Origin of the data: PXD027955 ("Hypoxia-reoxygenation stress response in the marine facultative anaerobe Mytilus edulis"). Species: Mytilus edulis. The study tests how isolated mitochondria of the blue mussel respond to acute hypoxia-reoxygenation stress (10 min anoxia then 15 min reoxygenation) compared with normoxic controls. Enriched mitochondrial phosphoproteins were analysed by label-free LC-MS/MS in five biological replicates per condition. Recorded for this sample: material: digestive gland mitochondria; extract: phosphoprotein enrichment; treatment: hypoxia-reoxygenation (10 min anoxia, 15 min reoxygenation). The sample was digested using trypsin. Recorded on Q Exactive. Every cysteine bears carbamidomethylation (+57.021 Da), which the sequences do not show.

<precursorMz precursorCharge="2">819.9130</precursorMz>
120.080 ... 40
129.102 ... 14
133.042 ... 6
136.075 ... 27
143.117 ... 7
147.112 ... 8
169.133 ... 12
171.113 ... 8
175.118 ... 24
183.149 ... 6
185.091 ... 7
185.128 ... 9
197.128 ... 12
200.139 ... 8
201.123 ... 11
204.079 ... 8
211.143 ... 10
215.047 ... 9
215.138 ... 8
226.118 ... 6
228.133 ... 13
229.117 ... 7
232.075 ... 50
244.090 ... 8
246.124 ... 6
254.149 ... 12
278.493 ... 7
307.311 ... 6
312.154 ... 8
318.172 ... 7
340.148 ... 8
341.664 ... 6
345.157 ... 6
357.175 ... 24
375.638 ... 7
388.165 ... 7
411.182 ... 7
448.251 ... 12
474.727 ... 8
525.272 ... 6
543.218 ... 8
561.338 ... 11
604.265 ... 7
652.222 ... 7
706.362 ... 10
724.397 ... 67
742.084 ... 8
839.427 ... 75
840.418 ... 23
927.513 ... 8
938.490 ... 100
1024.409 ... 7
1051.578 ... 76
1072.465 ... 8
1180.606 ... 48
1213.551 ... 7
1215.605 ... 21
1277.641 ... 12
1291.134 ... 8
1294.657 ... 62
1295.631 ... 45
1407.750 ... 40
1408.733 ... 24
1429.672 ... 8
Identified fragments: 938.490: y(8), 1051.578: y(9), 839.427: y(7), 724.397: y(6), 1294.657: y(11), 232.075: b(2), 1180.606: y(10), 1407.750: y(12), 136.075: Y immonium, 357.175: LNE internal, 175.118: y(1), 228.133: LN internal, 197.128: IT-18 internal, 448.251: y(4), 1277.641: y(11)-17, 561.338: y(5), 215.138: IT internal, 244.090: NE internal, 200.139: LN-28 internal, 204.079: a(2), 388.165: CLN internal, 345.157: b(3), 133.042: C(cam) immonium
Possible peptides:
#1 ACLNELVDYITATR (prob. 99%)
Mods: only the fixed ones; Precursor mass error: +1.9 ppm; Matched intensity: 62%; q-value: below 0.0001; Order not fixed by the main ion series: A1-C2, T11-T13